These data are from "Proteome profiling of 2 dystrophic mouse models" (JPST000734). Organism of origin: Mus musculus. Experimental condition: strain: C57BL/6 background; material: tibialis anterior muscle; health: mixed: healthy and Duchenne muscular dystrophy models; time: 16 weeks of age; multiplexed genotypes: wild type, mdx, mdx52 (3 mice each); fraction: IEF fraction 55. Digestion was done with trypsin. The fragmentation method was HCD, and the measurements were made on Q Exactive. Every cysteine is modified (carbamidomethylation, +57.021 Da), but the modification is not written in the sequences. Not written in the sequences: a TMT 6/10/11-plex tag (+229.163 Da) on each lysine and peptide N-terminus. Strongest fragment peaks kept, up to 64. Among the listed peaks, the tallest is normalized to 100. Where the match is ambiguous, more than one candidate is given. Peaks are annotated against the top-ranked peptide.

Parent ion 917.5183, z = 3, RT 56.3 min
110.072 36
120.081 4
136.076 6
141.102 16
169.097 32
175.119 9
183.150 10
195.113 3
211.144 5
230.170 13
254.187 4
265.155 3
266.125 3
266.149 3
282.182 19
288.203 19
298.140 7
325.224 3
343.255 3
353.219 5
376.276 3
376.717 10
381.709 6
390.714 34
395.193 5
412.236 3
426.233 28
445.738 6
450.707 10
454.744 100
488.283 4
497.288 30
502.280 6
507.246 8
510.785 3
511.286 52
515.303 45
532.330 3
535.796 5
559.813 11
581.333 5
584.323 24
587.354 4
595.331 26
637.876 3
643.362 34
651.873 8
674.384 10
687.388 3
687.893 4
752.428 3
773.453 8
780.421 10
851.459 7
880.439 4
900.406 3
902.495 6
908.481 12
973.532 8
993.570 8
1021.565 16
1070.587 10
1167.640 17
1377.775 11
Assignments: 175.119 y1, 288.203 y2, 587.354 y5, 674.384 y6, 773.453 y7, 902.495 y8, 973.532 y9, 1070.587 y10, 535.796 y10 2+, 1167.640 y11, 584.323 y11 2+, 1377.775 y13, 343.255 b1, 515.303 b3, 643.362 b4, 780.421 b5, 390.714 b5 2+, 851.459 b6, 426.233 b6 2+, 908.481 b7, 454.744 b7 2+, 1021.565 b8, 511.286 b8 2+, 559.813 b9 2+, 595.331 b10 2+, 651.873 b11 2+, 687.388 b12 2+, 497.288 b3-H2O, 381.709 b5-H2O 2+, 445.738 b7-H2O 2+, 502.280 b8-H2O 2+, 752.428 a5, 993.570 a8, 141.102 int. PA-CO, 169.097 int. PA, 183.150 int. LP-CO, 195.113 int. PP, 211.144 int. LP, 266.125 int. QH, 266.149 int. PPA, 282.182 int. LPA, 298.140 int. PAE, 353.219 int. PALA, 395.193 int. PPAE, 110.072 imm. H, 230.170 tag ion, 687.893 b12 2+ iso1
Sequence: LGDQHAGLPALAPIPPAEVSGLEIR
Confidence in the match: near certain, 99%
PTMs: only the fixed ones
Elemental formula: C121[13C]4H205N32[15N]O36
Calculated monoisotopic mass: 2749.5330 Da
Intensity explained: 90%
Bond coverage: 20 of 24
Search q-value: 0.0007
Precursor neutral mass: 2749.533 Da
Order not shown by the fragments: G2-D3, P13-I14, G21-E23